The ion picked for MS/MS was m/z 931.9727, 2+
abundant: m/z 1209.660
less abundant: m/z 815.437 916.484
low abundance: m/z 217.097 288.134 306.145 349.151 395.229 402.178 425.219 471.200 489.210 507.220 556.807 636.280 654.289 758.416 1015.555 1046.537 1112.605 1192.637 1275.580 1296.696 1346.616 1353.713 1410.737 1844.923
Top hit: FSAFGGSPPVTGPGSASALR 0.99
Modified residues: none | Elemental formula: C83H127N23O26 | Precursor error: -0.8 ppm | Share of listed intensity explained: 91% | From protein: DNA-directed RNA polymerase I subunit RPA34 (Polr1g, Q76KJ5) | Protein positions: 150-169 | Organism: Mus musculus | Neutral mass: 1861.931 Da
Peak annotations: 217.10 = b2-H2O | 288.13 = b3-H2O | 306.15 = b3 | 349.15 = int(FGGS) | 395.23 = int(PPVT) | 556.81 = y12++ | 636.28 = b7-H2O | 654.29 = b7 | 758.42 = y8 | 815.44 = y9 | 916.48 = y10 | 1015.56 = y11 | 1112.61 = y12 | 1192.64 = y13-NH3 | 1209.66 = y13 | 1296.70 = y14 | 1353.71 = y15 | 1410.74 = y16

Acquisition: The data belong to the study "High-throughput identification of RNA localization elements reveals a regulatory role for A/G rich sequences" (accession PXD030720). Sample source (organism): Mus musculus. The digest was prepared with trypsin. Acquired on Q Exactive HF. These are deconvoluted peaks, so an ion of higher charge, the precursor included, can appear at its 1+ m/z.